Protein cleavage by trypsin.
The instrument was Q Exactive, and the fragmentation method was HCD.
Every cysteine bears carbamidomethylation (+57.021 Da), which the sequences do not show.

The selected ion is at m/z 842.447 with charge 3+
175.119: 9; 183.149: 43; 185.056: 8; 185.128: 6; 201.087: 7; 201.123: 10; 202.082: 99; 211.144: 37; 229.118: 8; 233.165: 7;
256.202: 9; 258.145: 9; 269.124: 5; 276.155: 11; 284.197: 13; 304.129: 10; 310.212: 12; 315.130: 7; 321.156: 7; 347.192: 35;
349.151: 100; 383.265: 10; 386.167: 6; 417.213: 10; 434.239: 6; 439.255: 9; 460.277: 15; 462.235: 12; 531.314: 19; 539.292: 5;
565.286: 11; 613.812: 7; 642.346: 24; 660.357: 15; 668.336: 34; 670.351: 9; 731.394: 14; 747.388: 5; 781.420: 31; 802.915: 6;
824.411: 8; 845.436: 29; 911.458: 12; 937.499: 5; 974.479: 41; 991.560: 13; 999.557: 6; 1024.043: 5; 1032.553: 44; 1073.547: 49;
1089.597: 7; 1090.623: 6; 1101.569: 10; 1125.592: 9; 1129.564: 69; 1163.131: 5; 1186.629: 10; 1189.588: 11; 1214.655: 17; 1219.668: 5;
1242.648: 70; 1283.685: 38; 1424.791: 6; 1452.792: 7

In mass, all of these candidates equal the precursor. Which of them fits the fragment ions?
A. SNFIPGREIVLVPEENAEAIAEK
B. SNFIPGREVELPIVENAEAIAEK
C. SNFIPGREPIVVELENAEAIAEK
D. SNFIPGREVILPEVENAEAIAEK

B, peptide SNFIPGREVELPIVENAEAIAEK. b and y ion matches: 14 for A, 22 for B, 14 for C and 16 for D.

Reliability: almost certain, 99%
Ion assignments:
349.151	b(3)
202.082	b(2)
1242.648	b(11)
1129.564	b(10)
1073.547	y(10)
1032.553	y(19)++
183.149	IP-CO internal
974.479	y(9)
1283.685	y(12)
211.144	IP internal
347.192	y(3)
668.336	PGREVE internal
845.436	y(8)
642.346	y(12)++
531.314	y(5)
1214.655	a(11)
660.357	y(6)
460.277	y(4)
731.394	y(7)
462.235	b(4)
310.212	PIV internal
276.155	y(2)
565.286	b(10)++
201.123	EV-CO internal
1101.569	a(10)
1186.629	y(11)
258.145	y(2)-H2O
1125.592	b(21)++
439.255	VELP internal
670.351	b(12)++
229.118	EV internal
185.056	b(2)-NH3
1452.792	b(13)
321.156	a(3)
315.130	ENA internal
201.087	AE internal
185.128	AI internal
434.239	a(4)
386.167	NAEA internal
1424.791	a(13)
1024.043	y(19)-NH3++
539.292	PGREV internal